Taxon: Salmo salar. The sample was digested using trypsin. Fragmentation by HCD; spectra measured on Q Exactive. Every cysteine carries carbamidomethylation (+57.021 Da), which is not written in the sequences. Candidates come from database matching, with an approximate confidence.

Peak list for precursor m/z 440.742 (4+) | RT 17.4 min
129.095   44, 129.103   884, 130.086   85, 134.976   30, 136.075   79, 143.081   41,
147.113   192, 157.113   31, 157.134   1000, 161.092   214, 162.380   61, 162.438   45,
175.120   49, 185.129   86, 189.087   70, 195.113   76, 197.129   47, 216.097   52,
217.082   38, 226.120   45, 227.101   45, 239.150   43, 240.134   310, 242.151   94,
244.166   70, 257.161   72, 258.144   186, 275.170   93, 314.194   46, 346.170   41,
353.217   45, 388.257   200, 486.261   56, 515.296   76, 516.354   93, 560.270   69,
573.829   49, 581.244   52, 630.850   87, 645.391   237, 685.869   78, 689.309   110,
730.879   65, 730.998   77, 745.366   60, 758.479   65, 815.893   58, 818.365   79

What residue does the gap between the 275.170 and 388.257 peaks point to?
The gap amounts to 113.087; the matching residue is leucine or isoleucine (L/I) at residue mass 113.084.

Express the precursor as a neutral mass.
Computed: 1758.939 Da. Method: (m/z − 1.00728) × 4.

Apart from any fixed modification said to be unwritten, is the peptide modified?
No reportable modification.

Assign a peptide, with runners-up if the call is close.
{"AITSQKDEEIEKLQK": 0.99}

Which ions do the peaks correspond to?
129.10 y1-H2O+, 130.09 y1-NH3+, 147.11 y1+, 157.13 a2+, 161.09 internal-TS-CO, 185.13 b2+, 189.09 internal-TS, 216.10 internal-SQ, 242.15 internal-LQ, 257.16 y2-H2O+, 258.14 y2-NH3+, 275.17 y2+, 314.19 y5-H2O++, 388.26 y3+, 516.35 y4+, 645.39 y5+, 685.87 y11-NH3++, 758.48 y6+

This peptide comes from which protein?
Periplakin isoform X1 (LOC106596322, A0ABM3EL59), residues 1623 to 1637; the same sequence is also encoded elsewhere (other genes: 1).

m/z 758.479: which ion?
m/z 758.479 corresponds to y6+, i.e. the last 6 residues (IEKLQK), charge 1+.